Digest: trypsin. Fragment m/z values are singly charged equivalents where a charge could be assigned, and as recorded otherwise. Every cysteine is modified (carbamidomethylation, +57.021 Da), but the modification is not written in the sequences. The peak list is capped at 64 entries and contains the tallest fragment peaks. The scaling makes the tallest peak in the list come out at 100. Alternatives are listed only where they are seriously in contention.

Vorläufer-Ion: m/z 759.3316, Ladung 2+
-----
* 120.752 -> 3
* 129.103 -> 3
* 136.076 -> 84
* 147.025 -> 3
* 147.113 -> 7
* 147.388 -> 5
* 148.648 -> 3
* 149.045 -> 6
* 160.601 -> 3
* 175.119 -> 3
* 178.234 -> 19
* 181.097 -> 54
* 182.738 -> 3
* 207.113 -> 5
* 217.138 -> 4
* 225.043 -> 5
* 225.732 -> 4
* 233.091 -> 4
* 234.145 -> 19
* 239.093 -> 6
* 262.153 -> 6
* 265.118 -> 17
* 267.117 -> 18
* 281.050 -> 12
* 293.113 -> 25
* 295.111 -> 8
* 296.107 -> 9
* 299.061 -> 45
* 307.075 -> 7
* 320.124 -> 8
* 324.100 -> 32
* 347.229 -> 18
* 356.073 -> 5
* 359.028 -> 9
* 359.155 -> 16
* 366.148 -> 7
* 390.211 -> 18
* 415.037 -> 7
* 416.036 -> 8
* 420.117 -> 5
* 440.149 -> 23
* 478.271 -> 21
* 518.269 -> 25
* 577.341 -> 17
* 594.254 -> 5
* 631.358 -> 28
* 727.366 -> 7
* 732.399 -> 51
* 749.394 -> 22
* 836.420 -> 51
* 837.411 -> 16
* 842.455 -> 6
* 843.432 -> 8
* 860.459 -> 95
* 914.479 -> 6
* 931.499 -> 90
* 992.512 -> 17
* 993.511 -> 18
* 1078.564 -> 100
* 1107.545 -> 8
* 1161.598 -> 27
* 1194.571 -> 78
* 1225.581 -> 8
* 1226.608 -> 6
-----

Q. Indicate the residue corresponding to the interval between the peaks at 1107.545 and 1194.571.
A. A difference of 87.026 is observed; it matches serine (S), residue mass 87.032.

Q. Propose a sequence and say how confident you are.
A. YCSDGVSGDVMLSK
Chance of being right: 99%
Other candidates: n/a

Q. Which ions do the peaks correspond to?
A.
147.113  y1+
234.145  y2+
347.229  y3+
478.271  y4+
577.341  y5+
749.394  y7+
836.420  y8+
992.512  y10+
1107.545  y11+
1194.571  y12+
324.100  b2+
129.103  y1-H2O+
296.107  a2+
359.155  SDGV internal
420.117  CSDG internal
136.076  imm Y
993.511  y10+ 13C

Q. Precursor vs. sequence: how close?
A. Using the theoretical m/z of 759.3342, one obtains an error of -3.4 ppm.